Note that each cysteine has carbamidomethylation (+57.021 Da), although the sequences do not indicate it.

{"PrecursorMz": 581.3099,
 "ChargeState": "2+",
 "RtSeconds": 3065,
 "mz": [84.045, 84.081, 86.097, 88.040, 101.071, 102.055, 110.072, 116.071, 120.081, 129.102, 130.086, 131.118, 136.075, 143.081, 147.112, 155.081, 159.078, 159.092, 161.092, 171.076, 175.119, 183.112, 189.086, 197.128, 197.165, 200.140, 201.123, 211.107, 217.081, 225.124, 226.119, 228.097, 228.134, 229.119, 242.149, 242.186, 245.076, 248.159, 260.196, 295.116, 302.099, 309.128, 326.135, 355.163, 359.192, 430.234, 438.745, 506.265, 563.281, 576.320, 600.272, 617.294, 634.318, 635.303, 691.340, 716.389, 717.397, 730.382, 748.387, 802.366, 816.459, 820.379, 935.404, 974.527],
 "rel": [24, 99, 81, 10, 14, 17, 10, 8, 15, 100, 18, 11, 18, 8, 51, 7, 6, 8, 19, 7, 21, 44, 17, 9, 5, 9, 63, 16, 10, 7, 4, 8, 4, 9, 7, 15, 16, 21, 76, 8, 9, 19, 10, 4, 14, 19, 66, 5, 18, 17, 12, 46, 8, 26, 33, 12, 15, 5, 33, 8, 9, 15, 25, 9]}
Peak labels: y1 +K at 147.112 | y2 +L at 260.196 | y6 at 716.389 | b2 +TS at 189.086 | y1-H2O at 129.102 | y1-NH3 at 130.086 | y2-H2O at 242.186 | b2-H2O at 171.076 | b3-H2O at 228.097 | a2 at 161.092 | immonium Q-NH3 at 84.045 | immonium K-NH3 at 84.081 | immonium L/I at 86.097 | immonium D at 88.040 | immonium Q at 101.071
Sequences that fit:
1. TSGTVDVQNLK (high)
Modified residues: none | Calculated monoisotopic mass: 1160.6037 Da | Source protein: Cytoplasmic dynein 2 intermediate chain 1 (Dync2i1, Q8C761) | Residues: 969-979 | Organism: Mus musculus | Neutral mass: 1160.605 Da

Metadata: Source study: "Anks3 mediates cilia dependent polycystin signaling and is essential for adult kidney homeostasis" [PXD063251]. The sample comes from Mus musculus. The sample: strain: Pkd1 flox/flox; Pax8rtTA; TetOCre; material: primary kidney cell culture; extract: anti-Anks3 immunoprecipitate, 75 kDa gel band. The sample was digested using trypsin. Data were collected on Q Exactive Plus.